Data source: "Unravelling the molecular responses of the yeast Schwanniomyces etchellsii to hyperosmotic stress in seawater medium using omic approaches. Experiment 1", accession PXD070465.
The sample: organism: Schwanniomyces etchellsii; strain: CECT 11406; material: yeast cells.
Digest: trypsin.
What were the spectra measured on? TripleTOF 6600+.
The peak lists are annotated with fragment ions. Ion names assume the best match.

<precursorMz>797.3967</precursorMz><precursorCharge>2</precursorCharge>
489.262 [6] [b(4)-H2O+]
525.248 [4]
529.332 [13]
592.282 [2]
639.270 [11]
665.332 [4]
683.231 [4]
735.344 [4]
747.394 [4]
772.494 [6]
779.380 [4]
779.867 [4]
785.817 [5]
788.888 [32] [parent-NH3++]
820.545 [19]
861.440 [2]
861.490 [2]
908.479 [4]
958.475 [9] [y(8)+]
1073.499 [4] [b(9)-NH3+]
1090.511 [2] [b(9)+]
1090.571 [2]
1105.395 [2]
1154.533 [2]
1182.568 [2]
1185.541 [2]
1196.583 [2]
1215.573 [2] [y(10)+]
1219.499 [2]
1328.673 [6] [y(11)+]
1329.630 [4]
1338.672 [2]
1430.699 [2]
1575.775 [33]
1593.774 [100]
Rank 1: QHLQEKNPDEVEK, probability 0.90
Modifications: none
Precursor error: -0.4 ppm
Explained intensity: 20%
Bonds covered: 4 of 12
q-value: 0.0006
Observed mass: 1592.779 Da
Order not shown by the fragments: Q1-H2, Q4-E5, K6-D9, E10-K13